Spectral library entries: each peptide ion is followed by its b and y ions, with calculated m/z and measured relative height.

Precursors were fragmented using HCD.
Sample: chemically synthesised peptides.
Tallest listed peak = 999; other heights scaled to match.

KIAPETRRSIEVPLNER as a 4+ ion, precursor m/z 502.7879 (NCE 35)
175.119 [230] y1
242.186 [10] b2
304.162 [20] y2
313.223 [10] b3
314.674 [200] y5(2+)
418.204 [90] y3
427.914 [30] b11(3+)
460.937 [10] b12(3+)
485.272 [20] y8(2+)
490.611 [549] y12(3+)
493.288 [10] b13(3+)
531.289 [70] y4
539.319 [10] b5
565.976 [190] y14(3+)
589.655 [789] y15(3+)
627.350 [999] y16(3+)
628.341 [240] y5
641.367 [30] b11(2+)
690.902 [10] b12(2+)
727.410 [40] y6
848.460 [20] y14(2+)

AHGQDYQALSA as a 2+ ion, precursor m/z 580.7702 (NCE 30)
177.087 [699] y2
209.103 [130] b2
290.171 [70] y3
336.640 [50] b6(2+)
394.183 [60] b4
400.670 [430] b7(2+)
436.188 [380] b8(2+)
509.210 [90] b5
536.246 [100] b10(2+)
672.274 [180] b6
800.332 [390] b7
871.369 [999] b8
984.453 [330] b9

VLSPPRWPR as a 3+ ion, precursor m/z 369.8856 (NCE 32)
175.119 [90] y1
213.160 [60] b2
272.172 [40] y2
356.206 [60] y5(2+)
404.732 [340] y6(2+)
448.248 [999] y7(2+)
458.251 [60] y3
504.791 [629] y8(2+)
711.405 [60] y5
808.458 [20] y6

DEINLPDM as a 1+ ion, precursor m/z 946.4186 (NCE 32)
245.077 [999] b2
265.085 [120] y2
358.161 [589] b3
362.138 [859] y3
472.204 [519] b4
475.222 [140] y4
585.288 [340] b5
682.341 [10] b6

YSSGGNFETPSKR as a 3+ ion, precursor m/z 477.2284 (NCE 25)
175.119 [20] y1
244.153 [30] y4(2+)
251.103 [150] b2
294.677 [30] y5(2+)
432.732 [20] y7(2+)
487.299 [130] y4
489.754 [40] y8(2+)
518.265 [60] y9(2+)
546.775 [190] y10(2+)
588.346 [100] y5
590.291 [999] y11(2+)
633.807 [709] y12(2+)
717.389 [70] y6
864.457 [40] y7

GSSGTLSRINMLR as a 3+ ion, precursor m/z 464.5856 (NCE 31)
145.061 [130] b2
175.119 [110] y1
401.739 [20] y6(2+)
419.243 [20] y3
445.255 [340] y7(2+)
501.797 [370] y8(2+)
533.286 [40] y4
552.321 [330] y9(2+)
580.832 [679] y10(2+)
624.348 [999] y11(2+)
646.370 [50] y5